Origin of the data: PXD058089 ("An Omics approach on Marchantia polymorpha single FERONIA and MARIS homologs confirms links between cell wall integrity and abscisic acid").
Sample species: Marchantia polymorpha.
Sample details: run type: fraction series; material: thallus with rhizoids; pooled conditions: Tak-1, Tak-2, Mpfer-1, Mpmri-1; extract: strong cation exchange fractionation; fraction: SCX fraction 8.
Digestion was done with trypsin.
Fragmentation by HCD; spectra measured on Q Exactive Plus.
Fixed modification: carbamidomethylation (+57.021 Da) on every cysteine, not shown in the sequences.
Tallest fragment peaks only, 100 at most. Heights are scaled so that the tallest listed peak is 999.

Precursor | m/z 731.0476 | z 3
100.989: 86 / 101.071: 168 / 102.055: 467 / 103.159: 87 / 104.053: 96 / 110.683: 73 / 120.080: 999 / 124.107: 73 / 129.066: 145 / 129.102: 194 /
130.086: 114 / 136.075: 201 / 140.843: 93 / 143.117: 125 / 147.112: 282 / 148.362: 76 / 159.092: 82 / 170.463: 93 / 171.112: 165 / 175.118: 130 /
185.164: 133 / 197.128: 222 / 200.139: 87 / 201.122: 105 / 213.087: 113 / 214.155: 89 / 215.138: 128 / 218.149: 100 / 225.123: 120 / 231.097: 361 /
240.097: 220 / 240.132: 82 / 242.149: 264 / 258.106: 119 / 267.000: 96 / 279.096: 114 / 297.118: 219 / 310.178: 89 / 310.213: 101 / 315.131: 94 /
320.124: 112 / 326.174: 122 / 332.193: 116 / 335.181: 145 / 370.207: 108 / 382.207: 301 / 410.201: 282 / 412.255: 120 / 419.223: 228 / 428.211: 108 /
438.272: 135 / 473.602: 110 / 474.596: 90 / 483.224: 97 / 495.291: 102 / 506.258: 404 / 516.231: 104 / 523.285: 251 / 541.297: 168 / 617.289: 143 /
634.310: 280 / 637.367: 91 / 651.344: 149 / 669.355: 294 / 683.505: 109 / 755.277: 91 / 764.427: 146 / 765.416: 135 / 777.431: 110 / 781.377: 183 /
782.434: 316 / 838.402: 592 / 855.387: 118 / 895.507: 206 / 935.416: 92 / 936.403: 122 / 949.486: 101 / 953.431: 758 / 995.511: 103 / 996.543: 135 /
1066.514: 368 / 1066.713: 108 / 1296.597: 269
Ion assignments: 147.112 -> y1 +K, 218.149 -> y2 +A, 332.193 -> y3 +N, 419.223 -> y4 +S, 506.258 -> y5 +S, 634.310 -> y6 +Q, 781.377 -> y7 +F, 838.402 -> y8 +G, 953.431 -> y9 +D, 1066.514 -> y10 +L, 1296.597 -> y12 +TE, 258.106 -> b2 +EQ, 315.131 -> b3 +G, 428.211 -> b4 +L, 541.297 -> b5 +I, 669.355 -> b6 +Q, 782.434 -> b7 +I, 895.507 -> b8 +L, 129.102 -> y1-H2O, 130.086 -> y1-NH3, 200.139 -> y2-H2O, 201.122 -> y2-NH3, 617.289 -> y6-NH3, 935.416 -> y9-H2O, 936.403 -> y9-NH3, 240.097 -> b2-H2O, 297.118 -> b3-H2O, 410.201 -> b4-H2O, 523.285 -> b5-H2O, 651.344 -> b6-H2O, 764.427 -> b7-H2O, 765.416 -> b7-NH3, 102.055 -> a1, 143.117 -> internal GL-CO, 171.112 -> internal GL, 197.128 -> internal LT-H2O, 213.087 -> internal TE-H2O, 214.155 -> internal IQ-CO, 215.138 -> internal LT, 231.097 -> internal TE, 242.149 -> internal IQ, 320.124 -> internal DGF, 412.255 -> internal QGLI, 101.071 -> imm(Q), 120.080 -> imm(F)
Candidate peptides:
1. EQGLIQILTELDGFQSSNAK (0.99)
Calculated mass: 2190.1168 Da
Error: +1.9 ppm
Share of listed intensity explained: 71%
Bonds covered: 17 of 19
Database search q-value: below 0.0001
Species: Marchantia polymorpha
Precursor neutral mass: 2190.121 Da
Order not shown by the fragments: E1-Q2, T9-E10